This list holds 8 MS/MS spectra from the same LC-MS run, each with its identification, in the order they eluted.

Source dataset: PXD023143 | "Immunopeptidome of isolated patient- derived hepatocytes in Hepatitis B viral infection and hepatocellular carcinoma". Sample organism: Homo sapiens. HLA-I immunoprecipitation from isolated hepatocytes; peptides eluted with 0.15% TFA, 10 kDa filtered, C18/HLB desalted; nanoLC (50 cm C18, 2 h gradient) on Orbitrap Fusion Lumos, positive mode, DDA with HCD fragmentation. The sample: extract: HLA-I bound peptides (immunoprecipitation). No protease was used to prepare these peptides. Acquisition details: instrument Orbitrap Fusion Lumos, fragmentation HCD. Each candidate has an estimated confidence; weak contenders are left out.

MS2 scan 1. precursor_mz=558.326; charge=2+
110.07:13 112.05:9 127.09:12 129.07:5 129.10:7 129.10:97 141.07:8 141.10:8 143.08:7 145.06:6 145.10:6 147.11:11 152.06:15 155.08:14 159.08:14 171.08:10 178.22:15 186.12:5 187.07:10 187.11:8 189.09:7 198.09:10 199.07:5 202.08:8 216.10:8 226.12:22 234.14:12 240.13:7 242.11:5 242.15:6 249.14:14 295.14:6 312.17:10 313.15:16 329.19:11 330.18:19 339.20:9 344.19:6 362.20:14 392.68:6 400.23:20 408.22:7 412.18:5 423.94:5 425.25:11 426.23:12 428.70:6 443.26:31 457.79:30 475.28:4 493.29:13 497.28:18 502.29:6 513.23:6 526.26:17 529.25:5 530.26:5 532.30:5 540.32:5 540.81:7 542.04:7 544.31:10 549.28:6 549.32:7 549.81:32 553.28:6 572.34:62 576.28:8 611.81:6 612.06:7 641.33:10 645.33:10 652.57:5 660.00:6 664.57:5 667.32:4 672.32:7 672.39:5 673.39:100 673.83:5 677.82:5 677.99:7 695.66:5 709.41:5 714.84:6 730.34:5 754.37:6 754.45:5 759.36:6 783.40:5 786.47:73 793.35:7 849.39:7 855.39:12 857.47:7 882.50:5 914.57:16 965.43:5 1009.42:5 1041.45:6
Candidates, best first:
* SNKITPIQSK | 0.99
Identified fragments:
673.39: y6
129.10: y1-H2O
786.47: y7
572.34: y5
549.81: precursor-NH3++
443.26: b4
457.79: y8++
330.18: b3
914.57: y8
313.15: b3-NH3
362.20: y3
426.23: b4-NH3
234.14: y2
425.25: b4-H2O
147.11: y1
312.17: b3-H2O
544.31: b5
198.09: internal QS-H2O
339.20: internal PIQ
216.10: internal QS
202.08: b2
549.32: precursor-H2O++
242.15: internal IQ
344.19: y3-H2O
754.45: b7
882.50: b8
475.28: y4

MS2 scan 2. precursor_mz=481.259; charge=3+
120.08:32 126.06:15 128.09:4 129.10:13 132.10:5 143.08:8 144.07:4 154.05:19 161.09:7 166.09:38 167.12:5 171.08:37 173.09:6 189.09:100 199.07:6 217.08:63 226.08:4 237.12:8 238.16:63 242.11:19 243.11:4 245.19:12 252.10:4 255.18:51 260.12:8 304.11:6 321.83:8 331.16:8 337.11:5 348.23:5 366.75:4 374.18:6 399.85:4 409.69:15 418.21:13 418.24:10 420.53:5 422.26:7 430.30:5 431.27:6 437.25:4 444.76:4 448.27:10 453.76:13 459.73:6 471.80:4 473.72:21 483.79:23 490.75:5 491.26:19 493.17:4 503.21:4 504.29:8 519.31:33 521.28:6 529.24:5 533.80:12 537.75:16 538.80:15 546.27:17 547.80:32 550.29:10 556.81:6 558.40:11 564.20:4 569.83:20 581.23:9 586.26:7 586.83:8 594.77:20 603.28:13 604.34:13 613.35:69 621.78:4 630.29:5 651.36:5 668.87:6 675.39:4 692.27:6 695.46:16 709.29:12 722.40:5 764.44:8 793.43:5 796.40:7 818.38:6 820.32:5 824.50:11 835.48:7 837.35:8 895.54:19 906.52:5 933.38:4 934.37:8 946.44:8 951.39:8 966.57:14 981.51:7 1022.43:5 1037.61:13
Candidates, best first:
* SESTAAAEHKGKII | 0.99
Identified fragments:
189.09: a2
613.35: y12++
217.08: b2
519.31: y10++
483.79: y9++
569.83: y11++
242.11: internal STA-H2O
895.54: y8
695.46: y6
966.57: y9
1037.61: y10
604.34: y12-H2O++
245.19: y2
824.50: y7
558.40: y5
448.27: y8++
331.16: internal STAA
260.12: internal STA
668.87: y13-H2O++
199.07: b2-H2O
304.11: b3
348.23: y6++
430.30: y4
132.10: y1

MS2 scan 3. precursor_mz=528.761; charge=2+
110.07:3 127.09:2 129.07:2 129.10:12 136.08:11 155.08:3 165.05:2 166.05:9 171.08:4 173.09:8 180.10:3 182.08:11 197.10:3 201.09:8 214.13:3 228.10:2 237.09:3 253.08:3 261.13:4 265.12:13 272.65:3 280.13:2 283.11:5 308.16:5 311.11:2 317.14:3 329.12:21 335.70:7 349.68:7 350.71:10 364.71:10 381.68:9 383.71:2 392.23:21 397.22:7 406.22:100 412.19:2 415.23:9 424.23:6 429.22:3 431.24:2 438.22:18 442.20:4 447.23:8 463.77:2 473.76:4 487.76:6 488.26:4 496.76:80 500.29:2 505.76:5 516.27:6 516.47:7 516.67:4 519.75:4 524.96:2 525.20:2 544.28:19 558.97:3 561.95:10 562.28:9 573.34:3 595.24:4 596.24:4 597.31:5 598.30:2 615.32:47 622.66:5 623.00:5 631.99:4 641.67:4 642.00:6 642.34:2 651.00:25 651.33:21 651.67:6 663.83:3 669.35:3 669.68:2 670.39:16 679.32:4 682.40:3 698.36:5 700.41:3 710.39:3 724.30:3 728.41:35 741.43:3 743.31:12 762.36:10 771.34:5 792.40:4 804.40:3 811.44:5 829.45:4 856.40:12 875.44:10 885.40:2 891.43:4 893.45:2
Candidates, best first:
* GRKGTDIM[+15.9949]Y | 0.99
Identified fragments:
496.76: precursor-CH4SO++
615.32: b6
728.41: b7
329.12: y2
438.22: b8++
265.12: y2-CH4SO
182.08: y1
136.08: Imm-Y
364.71: b7++
875.44: b8
308.16: b6++
597.31: b6-H2O
811.44: b8-CH4SO
519.75: precursor-H2O++
442.20: y3
429.22: b8-H2O++
700.41: a7
710.39: b7-H2O
197.10: b2-NH3
214.13: b2
311.11: y2-H2O
500.29: b5

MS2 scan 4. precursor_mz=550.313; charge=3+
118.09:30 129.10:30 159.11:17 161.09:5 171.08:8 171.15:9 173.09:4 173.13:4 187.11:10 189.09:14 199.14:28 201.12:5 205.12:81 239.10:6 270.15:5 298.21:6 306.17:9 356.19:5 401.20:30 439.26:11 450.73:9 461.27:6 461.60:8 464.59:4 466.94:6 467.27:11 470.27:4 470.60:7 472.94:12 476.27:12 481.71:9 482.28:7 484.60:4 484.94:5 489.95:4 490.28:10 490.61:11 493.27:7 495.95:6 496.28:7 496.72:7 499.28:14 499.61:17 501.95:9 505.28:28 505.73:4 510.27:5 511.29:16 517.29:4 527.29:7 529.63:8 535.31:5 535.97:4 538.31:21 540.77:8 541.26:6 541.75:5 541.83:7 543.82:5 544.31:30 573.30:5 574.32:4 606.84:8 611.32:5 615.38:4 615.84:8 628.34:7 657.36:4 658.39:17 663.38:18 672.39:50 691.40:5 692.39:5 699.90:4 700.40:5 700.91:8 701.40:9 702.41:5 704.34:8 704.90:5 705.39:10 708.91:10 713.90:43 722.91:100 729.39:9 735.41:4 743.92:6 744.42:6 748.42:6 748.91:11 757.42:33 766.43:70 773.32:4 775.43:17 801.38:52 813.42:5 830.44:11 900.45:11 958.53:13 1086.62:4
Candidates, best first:
* QERITTTKKGSITSV | 0.99
Identified fragments:
722.91: b13++
205.12: y2
766.43: b14++
672.39: b12++
713.90: b13-H2O++
757.42: b14-H2O++
118.09: y1
544.31: precursor-H2O+++
663.38: b12-H2O++
189.09: internal TS
958.53: b8
830.44: b7
187.11: y2-H2O
306.17: y3
729.39: b6
701.40: a6
615.84: b11++
606.84: b11-H2O++
171.08: internal TS-H2O
628.34: b5
527.29: b4
543.82: b9++
161.09: internal TS-CO
201.12: internal SI
691.40: y7
611.32: b5-NH3
356.19: b6-H2O++
510.27: b4-NH3
173.13: internal SI-CO
1086.62: b9

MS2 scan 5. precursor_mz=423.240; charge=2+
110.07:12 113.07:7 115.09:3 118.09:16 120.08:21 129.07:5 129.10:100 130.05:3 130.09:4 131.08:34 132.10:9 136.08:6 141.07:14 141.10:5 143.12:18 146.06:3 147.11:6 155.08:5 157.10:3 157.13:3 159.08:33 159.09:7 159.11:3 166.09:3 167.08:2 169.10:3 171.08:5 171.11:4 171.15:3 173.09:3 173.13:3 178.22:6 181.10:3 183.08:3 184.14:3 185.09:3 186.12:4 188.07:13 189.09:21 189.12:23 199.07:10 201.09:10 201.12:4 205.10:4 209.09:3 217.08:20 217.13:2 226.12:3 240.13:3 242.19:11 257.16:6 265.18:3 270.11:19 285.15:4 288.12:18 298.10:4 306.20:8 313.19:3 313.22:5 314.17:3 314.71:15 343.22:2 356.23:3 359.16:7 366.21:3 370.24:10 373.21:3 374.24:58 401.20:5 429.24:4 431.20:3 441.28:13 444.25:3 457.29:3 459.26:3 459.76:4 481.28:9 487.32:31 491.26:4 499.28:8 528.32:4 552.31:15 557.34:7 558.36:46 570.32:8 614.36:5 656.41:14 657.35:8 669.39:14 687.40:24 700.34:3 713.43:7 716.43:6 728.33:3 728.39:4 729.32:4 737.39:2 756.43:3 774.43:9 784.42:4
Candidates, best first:
* ASEAIKGAV | 0.99
Identified fragments:
374.24: y4
558.36: y6
131.08: a2
159.08: b2
487.32: y5
687.40: y7
189.12: y2
270.11: b3-H2O
288.12: b3
118.09: y1
669.39: y7-H2O
141.07: b2-H2O
370.24: internal AIKG
774.43: y8
657.35: b7
359.16: b4
257.16: internal KGA
313.22: internal AIK
401.20: internal SEAI
728.39: b8
171.11: y2-H2O
314.17: internal EAI
756.43: y8-H2O
356.23: y4-H2O

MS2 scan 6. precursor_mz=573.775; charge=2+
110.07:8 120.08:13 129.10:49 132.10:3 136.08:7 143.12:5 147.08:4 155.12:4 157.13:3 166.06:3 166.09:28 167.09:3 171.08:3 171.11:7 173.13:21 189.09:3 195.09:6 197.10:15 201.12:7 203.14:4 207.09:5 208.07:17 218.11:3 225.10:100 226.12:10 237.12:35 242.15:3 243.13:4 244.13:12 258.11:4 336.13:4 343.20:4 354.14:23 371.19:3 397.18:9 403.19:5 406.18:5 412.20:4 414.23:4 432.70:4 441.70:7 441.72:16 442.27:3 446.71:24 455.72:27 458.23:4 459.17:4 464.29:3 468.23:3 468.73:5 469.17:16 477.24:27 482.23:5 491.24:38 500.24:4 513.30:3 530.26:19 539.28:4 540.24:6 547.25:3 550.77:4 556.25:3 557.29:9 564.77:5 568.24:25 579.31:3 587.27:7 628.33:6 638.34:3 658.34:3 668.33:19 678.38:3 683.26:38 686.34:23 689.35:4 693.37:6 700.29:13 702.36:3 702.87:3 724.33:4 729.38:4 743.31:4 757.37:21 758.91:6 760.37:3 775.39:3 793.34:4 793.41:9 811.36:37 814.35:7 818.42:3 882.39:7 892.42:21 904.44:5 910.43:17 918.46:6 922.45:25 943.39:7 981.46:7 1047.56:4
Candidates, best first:
* SHEDVDKVAF | 0.99
Identified fragments:
225.10: b2
683.26: b6
491.24: b9++
811.36: b7
237.12: y2
166.09: y1
455.72: b8++
568.24: b5
922.45: y8
446.71: b8-H2O++
354.14: b3
892.42: b8-H2O
530.26: y9++
910.43: b8
469.17: b4
197.10: a2
120.08: Imm-F
244.13: internal DK
397.18: b7-H2O++
793.41: y7
110.07: Imm-H
171.11: internal VA
981.46: b9
540.24: a5
564.77: precursor-H2O++
904.44: y8-H2O
143.12: internal VA-CO
207.09: b2-H2O
406.18: b7++
482.23: b9-H2O++
343.20: internal VDK
336.13: b3-H2O
458.23: internal DVDK
793.34: b7-H2O
414.23: internal DKVA
459.17: internal EDVD
579.31: y5
464.29: y4
678.38: y6
442.27: internal VDKV

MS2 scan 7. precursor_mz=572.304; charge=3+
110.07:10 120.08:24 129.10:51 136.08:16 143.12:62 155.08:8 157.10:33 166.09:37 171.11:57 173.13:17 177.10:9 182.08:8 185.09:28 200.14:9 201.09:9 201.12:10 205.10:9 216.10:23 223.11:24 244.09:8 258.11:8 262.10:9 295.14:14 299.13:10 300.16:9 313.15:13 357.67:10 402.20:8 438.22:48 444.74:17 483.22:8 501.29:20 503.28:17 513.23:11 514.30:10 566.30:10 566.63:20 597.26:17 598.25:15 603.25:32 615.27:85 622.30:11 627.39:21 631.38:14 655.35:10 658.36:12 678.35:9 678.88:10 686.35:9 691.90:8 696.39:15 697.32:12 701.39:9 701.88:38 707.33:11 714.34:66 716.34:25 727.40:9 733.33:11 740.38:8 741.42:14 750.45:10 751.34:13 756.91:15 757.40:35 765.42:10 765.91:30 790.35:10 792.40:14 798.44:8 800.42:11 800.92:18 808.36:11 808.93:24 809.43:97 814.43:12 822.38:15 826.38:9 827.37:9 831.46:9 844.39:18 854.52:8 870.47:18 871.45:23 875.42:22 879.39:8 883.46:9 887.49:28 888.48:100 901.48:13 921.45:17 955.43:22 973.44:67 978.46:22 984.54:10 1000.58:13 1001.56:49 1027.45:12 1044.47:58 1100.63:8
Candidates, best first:
* PSQSTNVLGEAKKLNE | 0.99
Identified fragments:
888.48: y8
809.43: y15++
615.27: b6
714.34: b7
143.12: internal LG-CO
171.11: internal LG
1001.56: y9
701.88: y13++
757.40: y14-NH3++
157.10: a2
765.91: y14++
185.09: b2
871.45: y8-NH3
216.10: internal SQ
501.29: y9++
566.63: precursor-NH3+++
800.92: y15-NH3++
870.47: y8-H2O
444.74: y8++
597.26: b6-H2O
503.28: y4
756.91: y14-H2O++
598.25: b6-NH3
631.38: y5
295.14: b3-H2O
313.15: b3
658.36: y12++
814.43: y7-NH3
697.32: b7-NH3
800.42: y15-H2O++
984.54: y9-NH3
566.30: precursor-H2O+++
262.10: y2
831.46: y7
727.40: b14++
200.14: internal AK
300.16: internal LGE
686.35: a7
201.09: internal EA
402.20: internal STNV
1100.63: y10
244.09: y2-H2O
258.11: internal GEA
483.22: b5-H2O

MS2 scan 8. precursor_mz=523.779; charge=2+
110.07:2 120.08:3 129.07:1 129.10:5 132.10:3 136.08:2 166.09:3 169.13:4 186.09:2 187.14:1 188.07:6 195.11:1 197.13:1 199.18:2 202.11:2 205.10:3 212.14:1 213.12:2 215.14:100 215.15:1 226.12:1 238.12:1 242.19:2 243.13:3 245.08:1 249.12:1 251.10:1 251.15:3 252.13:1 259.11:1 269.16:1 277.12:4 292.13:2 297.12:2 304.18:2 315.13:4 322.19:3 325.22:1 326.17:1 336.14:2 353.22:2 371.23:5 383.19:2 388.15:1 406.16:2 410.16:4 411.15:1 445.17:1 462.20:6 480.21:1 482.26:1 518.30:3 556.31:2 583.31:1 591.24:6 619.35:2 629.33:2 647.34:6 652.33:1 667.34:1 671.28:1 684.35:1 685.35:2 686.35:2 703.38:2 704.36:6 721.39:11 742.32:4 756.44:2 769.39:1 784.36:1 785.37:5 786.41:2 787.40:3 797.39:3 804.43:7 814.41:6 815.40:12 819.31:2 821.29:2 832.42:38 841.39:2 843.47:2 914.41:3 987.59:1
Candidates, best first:
* KIEFEGQPV | 0.99
Identified fragments:
215.14: y2
832.42: b7
815.40: b7-NH3
804.43: a7
814.41: b7-H2O
647.34: b5
704.36: b6
462.20: internal FEGQ
371.23: b3
277.12: internal EF
315.13: internal EGQ
243.13: internal IE
120.08: Imm-F
518.30: b4
686.35: b6-H2O
353.22: b3-H2O
297.12: internal EGQ-H2O
186.09: internal GQ
619.35: a5
406.16: internal EFE
629.33: b5-H2O
383.19: y4-NH3
242.19: b2
259.11: internal EF-H2O
388.15: internal EFE-H2O
326.17: y3-NH3
197.13: y2-H2O
249.12: internal EF-CO
226.12: internal QP